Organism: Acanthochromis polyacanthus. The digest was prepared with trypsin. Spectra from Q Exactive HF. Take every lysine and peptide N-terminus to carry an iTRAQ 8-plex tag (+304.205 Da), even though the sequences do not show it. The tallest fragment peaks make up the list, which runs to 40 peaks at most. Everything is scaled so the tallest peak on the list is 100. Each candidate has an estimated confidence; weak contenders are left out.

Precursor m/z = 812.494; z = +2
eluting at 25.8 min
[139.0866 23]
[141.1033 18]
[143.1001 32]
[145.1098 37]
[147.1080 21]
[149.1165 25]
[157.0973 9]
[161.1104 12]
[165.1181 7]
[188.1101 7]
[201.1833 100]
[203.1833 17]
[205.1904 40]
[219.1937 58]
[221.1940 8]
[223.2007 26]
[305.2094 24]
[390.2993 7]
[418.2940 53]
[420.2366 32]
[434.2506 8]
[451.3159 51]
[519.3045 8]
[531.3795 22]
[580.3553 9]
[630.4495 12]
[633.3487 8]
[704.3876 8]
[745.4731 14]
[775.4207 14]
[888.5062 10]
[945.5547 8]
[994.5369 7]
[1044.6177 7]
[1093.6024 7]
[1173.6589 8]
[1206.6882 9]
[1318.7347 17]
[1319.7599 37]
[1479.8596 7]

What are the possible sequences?
LLVDEAVEK
Confidence in the match: very strong

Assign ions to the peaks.
cleaved tag at 305.2094, a1 at 390.2993, b1 at 418.2940, y1 at 451.3159, b2 at 531.3795, y2 at 580.3553, b3 at 630.4495, b4 at 745.4731, b6 at 945.5547, y6 at 994.5369, b7 at 1044.6177, y7 at 1093.6024, b8 at 1173.6589, y8 at 1206.6882